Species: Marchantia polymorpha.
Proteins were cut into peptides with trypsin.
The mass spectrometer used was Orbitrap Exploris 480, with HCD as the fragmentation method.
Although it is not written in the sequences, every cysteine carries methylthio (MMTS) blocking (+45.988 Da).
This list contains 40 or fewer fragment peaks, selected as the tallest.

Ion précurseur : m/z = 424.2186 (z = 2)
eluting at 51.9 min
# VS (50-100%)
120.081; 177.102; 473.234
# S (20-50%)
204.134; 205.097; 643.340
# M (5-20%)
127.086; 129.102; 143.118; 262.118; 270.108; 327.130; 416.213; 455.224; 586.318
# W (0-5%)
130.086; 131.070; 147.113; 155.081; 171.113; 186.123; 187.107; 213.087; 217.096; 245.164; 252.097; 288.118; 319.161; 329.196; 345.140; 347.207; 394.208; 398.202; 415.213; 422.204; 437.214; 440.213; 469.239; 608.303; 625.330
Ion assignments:
y1 +K	147.11
y2 +G	204.13
y3 +D	319.16
y4 +P	416.21
y5 +G	473.23
y6 +I	586.32
y7 +G	643.34
b2 +GF	205.10
b3 +G	262.12
y1-H2O	129.10
y1-NH3	130.09
y2-H2O	186.12
y2-NH3	187.11
y4-H2O	398.20
y5-H2O	455.22
y7-H2O	625.33
a2	177.10
p-H2O 2+	415.21
internal GP-CO	127.09
internal GI-CO	143.12
internal GP	155.08
internal GI	171.11
internal PD	213.09
internal GPD	270.11
internal GPDG	327.13
F immonium	120.08
Leading candidate: GFGIGPDGK, probability 99%
Calculated monoisotopic mass: 846.4236 Da
Precursor error: -1.1 ppm
Protein: Pyruvate dehydrogenase E1 component subunit alpha (AXG93_1052s1020, A0A176VU04)
Position in protein: 412-420
Taxon: Marchantia polymorpha